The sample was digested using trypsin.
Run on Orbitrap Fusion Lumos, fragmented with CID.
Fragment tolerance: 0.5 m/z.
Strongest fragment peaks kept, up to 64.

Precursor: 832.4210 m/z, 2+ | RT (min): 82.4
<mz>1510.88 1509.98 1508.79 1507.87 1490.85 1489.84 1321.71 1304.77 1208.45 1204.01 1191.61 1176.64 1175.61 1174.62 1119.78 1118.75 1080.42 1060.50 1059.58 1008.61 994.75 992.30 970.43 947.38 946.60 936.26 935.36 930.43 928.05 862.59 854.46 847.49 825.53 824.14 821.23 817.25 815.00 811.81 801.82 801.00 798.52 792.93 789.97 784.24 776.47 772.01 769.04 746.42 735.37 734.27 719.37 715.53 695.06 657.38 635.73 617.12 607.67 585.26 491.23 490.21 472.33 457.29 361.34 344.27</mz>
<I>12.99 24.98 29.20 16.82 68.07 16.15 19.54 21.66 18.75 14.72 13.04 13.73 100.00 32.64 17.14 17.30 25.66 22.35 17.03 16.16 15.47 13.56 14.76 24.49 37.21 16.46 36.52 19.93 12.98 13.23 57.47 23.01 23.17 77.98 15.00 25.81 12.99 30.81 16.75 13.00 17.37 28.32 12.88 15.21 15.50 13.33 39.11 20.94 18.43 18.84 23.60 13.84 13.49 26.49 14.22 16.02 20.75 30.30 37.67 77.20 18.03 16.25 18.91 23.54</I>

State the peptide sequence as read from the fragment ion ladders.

The precursor, m/z 832.4210 with charge state 2+, has neutral mass 1662.827 Da.

y series, C-terminal end first, starting from the mass of water plus a proton (19.018):
y ion 361.34: +342.32 = a gap, perhaps R + W
y ion 490.21: +128.87 = E
y ion 817.25: +327.04 = an open gap
y ion 930.43: +113.18 = L/I
Step from the last y ion to MH+: 733.40 = a gap, perhaps F + K(+229.16), or K(+229.16) + M(+15.99), after taking off the terminal +229.16

The b ions, taken from the N-terminus, build up from a proton (1.007):
b1 344.27: +343.26 = N with the terminal +229.16
b2 457.29: +113.02 = L/I
b3 585.26: +127.97 = Q
b4 734.27: +149.01 = C(+45.99)
b5 847.49: +113.22 = L/I
b6 946.60: +99.11 = V
b7 1059.58: +112.98 = L/I
b8 1174.62: +115.04 = D
b ion 1489.84: +315.22 = a gap, perhaps E + W
Final b -> MH+ less water: 155.98 = R

Joining the ladders at b 1489.84 and y 361.34: 186.34 = a gap, perhaps W, or A + D, or E + G, or S + V

So far the sequence reads (+229.16)-NLQC(+45.99)LVLDE(186.34 Da)R, with masses in place of the unread parts. L stands for leucine or isoleucine, which have the same mass.

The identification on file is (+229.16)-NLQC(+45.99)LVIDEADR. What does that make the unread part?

186.34: AD, 186.064 by calculation
The whole peptide comes to 1662.827 Da, against 1662.827 measured.

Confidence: high
Fragment matches:
mz,ion
344.27,b1
361.34,y3
457.29,b2
490.21,y4
585.26,b3
734.27,b4
817.25,y7
847.49,b5
930.43,y8
946.60,b6
1059.58,b7
1174.62,b8
1489.84,b11